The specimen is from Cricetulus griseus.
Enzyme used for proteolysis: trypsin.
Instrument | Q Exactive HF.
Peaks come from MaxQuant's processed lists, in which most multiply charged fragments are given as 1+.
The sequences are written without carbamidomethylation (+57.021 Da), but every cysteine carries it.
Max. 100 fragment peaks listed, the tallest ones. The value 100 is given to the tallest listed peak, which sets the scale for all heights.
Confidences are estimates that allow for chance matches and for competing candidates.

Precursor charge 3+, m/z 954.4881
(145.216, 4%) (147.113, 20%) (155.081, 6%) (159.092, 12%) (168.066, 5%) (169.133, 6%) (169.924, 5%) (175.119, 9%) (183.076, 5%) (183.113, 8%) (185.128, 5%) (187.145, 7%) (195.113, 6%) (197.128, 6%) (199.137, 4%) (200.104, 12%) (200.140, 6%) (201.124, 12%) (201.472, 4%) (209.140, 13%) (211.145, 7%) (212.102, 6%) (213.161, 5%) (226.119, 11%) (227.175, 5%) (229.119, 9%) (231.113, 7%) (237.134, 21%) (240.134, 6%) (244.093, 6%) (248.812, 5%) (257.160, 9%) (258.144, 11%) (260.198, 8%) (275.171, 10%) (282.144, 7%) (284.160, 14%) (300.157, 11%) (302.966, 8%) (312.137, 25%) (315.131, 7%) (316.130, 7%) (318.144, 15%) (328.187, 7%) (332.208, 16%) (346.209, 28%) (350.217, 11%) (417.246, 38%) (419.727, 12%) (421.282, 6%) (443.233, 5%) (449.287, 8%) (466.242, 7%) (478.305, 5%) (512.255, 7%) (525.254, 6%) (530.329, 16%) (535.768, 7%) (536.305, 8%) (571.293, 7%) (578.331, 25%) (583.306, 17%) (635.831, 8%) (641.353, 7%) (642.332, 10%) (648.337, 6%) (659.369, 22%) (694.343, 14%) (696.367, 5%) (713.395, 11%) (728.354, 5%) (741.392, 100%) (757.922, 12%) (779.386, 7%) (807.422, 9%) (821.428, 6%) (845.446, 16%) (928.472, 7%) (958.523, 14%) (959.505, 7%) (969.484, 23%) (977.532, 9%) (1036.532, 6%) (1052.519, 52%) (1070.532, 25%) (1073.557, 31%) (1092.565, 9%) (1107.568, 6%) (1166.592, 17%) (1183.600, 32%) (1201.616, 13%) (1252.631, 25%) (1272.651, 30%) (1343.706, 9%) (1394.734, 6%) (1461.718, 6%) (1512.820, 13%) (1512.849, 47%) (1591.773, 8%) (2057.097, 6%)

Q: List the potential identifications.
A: HVLVEYPMTLSFTAAQDLWELAAQK (very strong, 99%)

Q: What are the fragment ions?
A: b6 (741.39), b9-H2O (1052.52), y4 (417.25), b10 (1183.60), y9 (1073.56), y11 (1272.65), y3 (346.21), b9 (1070.53), b5 (578.33), b11-H2O (1252.63), b8 (969.48), y6 (659.37), b2 (237.13), y1 (147.11), b10-H2O²⁺ (583.31), y7 (845.45), b3-H2O (332.21), y5 (530.33), y8 (958.52), a2 (209.14), y10 (1201.62), AQ internal (200.10), imm. W (159.09), LS internal (201.12), b7²⁺ (419.73), a6 (713.40), y2-NH3 (258.14), b3 (350.22), y2 (275.17), VE internal (229.12), y12 (1343.71), y5-NH3²⁺ (257.16), b4 (449.29), b11²⁺ (635.83), LS-H2O internal (183.11), b9²⁺ (535.77), WE internal (316.13), AQD internal (315.13), y6-H2O (641.35), QD internal (244.09), LA internal (185.13), PMTL internal (443.23), VL internal (213.16)

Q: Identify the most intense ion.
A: m/z 741.392 represents b6, namely the first 6 residues (HVLVEY), charge 1+.